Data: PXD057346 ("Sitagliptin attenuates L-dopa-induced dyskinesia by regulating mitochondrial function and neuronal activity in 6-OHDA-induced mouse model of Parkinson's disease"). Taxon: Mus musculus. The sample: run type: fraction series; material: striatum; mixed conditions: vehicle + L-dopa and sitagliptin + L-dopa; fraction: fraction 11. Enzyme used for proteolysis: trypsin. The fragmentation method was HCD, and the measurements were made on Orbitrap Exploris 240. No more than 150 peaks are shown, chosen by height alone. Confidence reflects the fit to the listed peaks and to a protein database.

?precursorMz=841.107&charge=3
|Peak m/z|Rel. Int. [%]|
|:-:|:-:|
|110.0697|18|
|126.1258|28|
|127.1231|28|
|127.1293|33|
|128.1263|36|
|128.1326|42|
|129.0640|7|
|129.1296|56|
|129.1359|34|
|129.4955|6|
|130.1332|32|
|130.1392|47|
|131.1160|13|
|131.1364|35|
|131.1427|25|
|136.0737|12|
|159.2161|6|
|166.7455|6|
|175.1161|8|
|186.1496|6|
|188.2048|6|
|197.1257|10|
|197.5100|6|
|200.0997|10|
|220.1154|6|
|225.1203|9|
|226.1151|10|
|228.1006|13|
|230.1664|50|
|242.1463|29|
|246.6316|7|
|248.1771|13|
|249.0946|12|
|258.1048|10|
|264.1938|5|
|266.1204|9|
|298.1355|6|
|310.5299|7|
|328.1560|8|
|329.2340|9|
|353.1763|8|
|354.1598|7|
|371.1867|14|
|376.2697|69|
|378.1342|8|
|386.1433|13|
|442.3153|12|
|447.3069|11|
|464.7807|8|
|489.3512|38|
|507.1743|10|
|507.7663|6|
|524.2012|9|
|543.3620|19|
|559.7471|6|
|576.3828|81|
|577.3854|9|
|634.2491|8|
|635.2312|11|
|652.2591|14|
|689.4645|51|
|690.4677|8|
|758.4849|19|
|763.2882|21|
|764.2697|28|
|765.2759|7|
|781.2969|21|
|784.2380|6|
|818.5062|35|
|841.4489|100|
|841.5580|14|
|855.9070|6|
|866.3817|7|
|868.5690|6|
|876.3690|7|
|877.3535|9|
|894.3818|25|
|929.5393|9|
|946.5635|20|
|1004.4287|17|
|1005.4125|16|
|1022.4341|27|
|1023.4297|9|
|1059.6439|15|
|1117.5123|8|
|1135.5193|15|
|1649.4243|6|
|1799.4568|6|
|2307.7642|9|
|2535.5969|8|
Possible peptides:
#1 QHEEQELQLQAQLQELSLK(tmt) [99%]
PTMs: a TMT 6/10/11-plex tag on K19 | Calculated monoisotopic mass: 2520.3387 Da | Share of listed intensity explained: 74% | Backbone bonds with an ion: 14 of 18 | Source protein: Golgin subfamily A member 4 (Golga4, Q91VW5) | Protein's organism: Mus musculus | Residues whose order the peaks leave open: Q1-H2, Q10-Q12
Peaks accounted for: 110.0697 [H immonium], 126.1258 [tag reporter], 127.1231 [tag reporter], 127.1293 [tag reporter], 128.1263 [tag reporter], 128.1326 [tag reporter], 129.1296 [tag reporter], 129.1359 [tag reporter], 130.1332 [tag reporter], 130.1392 [tag reporter], 131.1364 [tag reporter], 131.1427 [tag reporter], 200.0997 [internal QA], 230.1664 [tag ion], 242.1463 [internal LQ], 249.0946 [b2-NH3], 258.1048 [internal EQ], 266.1204 [b2], 328.1560 [internal QAQ], 353.1763 [internal QEL-H2O], 371.1867 [internal QEL], 376.2697 [y1], 378.1342 [b3-NH3], 464.7807 [y6-H2O(2+)], 489.3512 [y2], 507.1743 [b4-NH3], 524.2012 [b4], 559.7471 [b9-NH3(2+)], 576.3828 [y3], 577.3854 [y3 iso1], 634.2491 [b5-H2O], 635.2312 [b5-NH3], 652.2591 [b5], 689.4645 [y4], 690.4677 [y4 iso1], 763.2882 [b6-H2O], 764.2697 [b6-NH3], 765.2759 [b6-NH3 iso1], 781.2969 [b6], 818.5062 [y5], 866.3817 [a7], 876.3690 [b7-H2O], 877.3535 [b7-NH3], 894.3818 [b7], 929.5393 [y6-NH3], 946.5635 [y6], 1004.4287 [b8-H2O], 1005.4125 [b8-NH3], 1022.4341 [b8], 1023.4297 [b8 iso1], 1059.6439 [y7], 1117.5123 [b9-H2O], 1135.5193 [b9]